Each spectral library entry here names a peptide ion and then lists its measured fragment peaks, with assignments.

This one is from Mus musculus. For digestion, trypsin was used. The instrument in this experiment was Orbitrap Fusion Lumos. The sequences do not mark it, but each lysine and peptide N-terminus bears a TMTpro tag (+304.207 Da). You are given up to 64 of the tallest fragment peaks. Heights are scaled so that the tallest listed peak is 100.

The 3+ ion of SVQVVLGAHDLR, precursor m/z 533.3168
(1562.862,13%)
(1473.788,4%)
(1132.592,16%)
(1032.512,6%)
(979.567,10%) y9
(972.480,11%)
(955.479,10%)
(880.499,22%) y8
(841.414,4%)
(817.509,17%) b5
(781.431,69%) y7
(719.980,4%)
(718.441,55%) b4
(717.440,7%)
(690.448,5%) a4
(668.347,72%) y6
(646.410,6%)
(619.373,100%) b3
(611.326,6%) y5
(591.376,5%) a3
(588.379,6%)
(550.390,6%)
(547.341,16%)
(540.289,8%) y4
(516.311,13%)
(508.342,9%)
(505.331,7%)
(503.292,6%)
(499.284,4%)
(494.235,5%)
(491.315,34%) b2
(473.304,9%) b2-18
(451.320,37%)
(442.275,4%)
(440.283,13%) internal QVVL
(435.325,7%)
(434.257,21%)
(420.241,7%)
(418.298,21%)
(403.229,6%) y3
(393.714,5%)
(392.246,17%) b1
(390.303,9%)
(388.288,9%)
(376.252,5%)
(374.235,5%)
(332.171,4%)
(331.231,5%)
(323.225,32%)
(321.209,7%)
(315.150,5%)
(305.214,24%) tag ion
(288.203,46%) y2
(270.648,5%) y4^2
(262.151,7%)
(253.093,5%) internal HD
(230.170,15%)
(175.119,41%) y1
(174.055,4%)
(146.060,5%)
(136.075,9%)
(120.081,10%)
(112.087,10%) imm R-17
(110.071,39%) imm H
P(correct): 0.99

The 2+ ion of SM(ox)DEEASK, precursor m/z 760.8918
(1502.752,2%)
(1456.771,100%)
(1438.758,3%)
(1360.631,9%)
(1359.631,4%)
(1342.625,1%)
(1327.624,1%)
(1326.645,2%)
(1296.635,18%)
(1295.635,9%)
(1282.633,1%)
(1278.620,3%)
(1227.611,3%)
(1224.584,2%)
(1152.568,4%)
(1147.550,1%)
(1129.532,1%) y7
(1070.460,2%) b7
(1065.529,3%) y7-64
(1039.506,2%)
(1024.472,2%)
(1006.456,4%) b7-64
(983.416,2%)
(982.498,3%) y6
(919.430,5%) b6-64
(912.389,4%) b5
(891.424,1%)
(867.471,8%) y5
(848.390,6%) b5-64
(792.439,3%)
(783.348,2%) b4
(738.429,4%) y4
(728.389,2%)
(719.350,4%) b4-64
(692.880,1%)
(685.868,1%)
(663.875,2%)
(654.305,4%) b3
(609.387,7%) y3
(590.309,8%) b3-64
(538.349,8%) y2
(535.312,1%)
(498.807,1%)
(475.283,1%) b2-64
(451.318,8%) y1
(392.244,6%) b1
(388.288,2%)
(364.250,4%) a1
(362.103,1%)
(305.213,5%) tag ion
(262.930,1%)
(246.827,1%)
(233.179,3%)
(230.169,8%)
(199.498,1%)
P(correct): 0.99

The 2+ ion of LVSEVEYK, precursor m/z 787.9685
(1417.797,50%)
(1413.783,30%)
(1401.807,9%)
(1399.788,8%)
(1345.759,12%)
(1342.733,8%)
(1270.718,12%)
(1157.631,33%) y7
(1124.613,21%) b7
(1058.563,31%) y6
(971.537,11%) y5
(961.551,59%) b6
(893.979,7%)
(842.493,23%) y4
(832.506,44%) b5
(778.964,16%) p-18^2
(743.423,40%) y3
(737.955,15%)
(733.439,51%) b4
(724.396,7%)
(715.431,8%) b4-18
(705.449,9%) a4
(614.381,51%) y2
(604.397,23%) b3
(540.330,7%)
(517.365,63%) b2
(454.302,8%)
(451.319,60%) y1
(450.316,8%)
(440.257,15%)
(418.298,100%) b1
(412.261,10%)
(390.304,28%) a1
(388.287,10%)
(341.048,7%)
(319.193,8%)
(305.214,43%) tag ion
(304.229,7%)
(284.963,6%)
(283.744,6%)
(249.656,5%)
(230.170,45%)
(181.373,5%)
(175.118,12%)
(173.803,5%)
(173.149,7%)
(171.461,5%)
(161.433,5%)
(159.606,5%)
(146.662,5%)
(145.038,6%)
(135.274,5%)
(110.071,5%)
P(correct): 0.99

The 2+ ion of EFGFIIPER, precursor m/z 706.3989
(1281.660,7%)
(1251.653,100%)
(1250.653,45%)
(1242.628,5%)
(1236.638,5%)
(1233.638,12%)
(1182.624,14%)
(1179.609,5%)
(1011.584,24%) b6
(978.540,41%) y8
(898.499,38%) b5
(888.818,4%)
(888.483,6%)
(870.499,6%) a5
(831.471,13%) y7
(785.415,47%) b4
(757.421,12%) y6-17
(638.347,13%) b3
(627.389,6%)
(581.326,8%) b2
(574.389,7%)
(551.350,5%)
(540.287,4%)
(465.250,5%) internal FGFI
(451.318,4%)
(440.284,4%)
(437.255,4%)
(434.257,28%) b1
(401.214,36%) y3
(384.187,38%) y3-17
(352.165,7%) internal FGF
(349.230,51%)
(323.226,4%)
(305.214,8%) tag ion
(303.958,3%)
(287.133,4%) y2-17
(230.170,15%)
(227.102,12%) internal PE
(199.107,4%) internal PE-28
(162.735,3%)
(158.092,4%) y1-17
(153.803,3%)
(149.235,3%)
(149.224,3%)
(149.207,5%)
(149.188,3%)
(146.968,3%)
(125.219,3%)
(120.081,16%) imm F
(116.070,3%)
(113.764,2%)
(112.087,4%) imm R-17
(110.071,5%)
P(correct): 0.99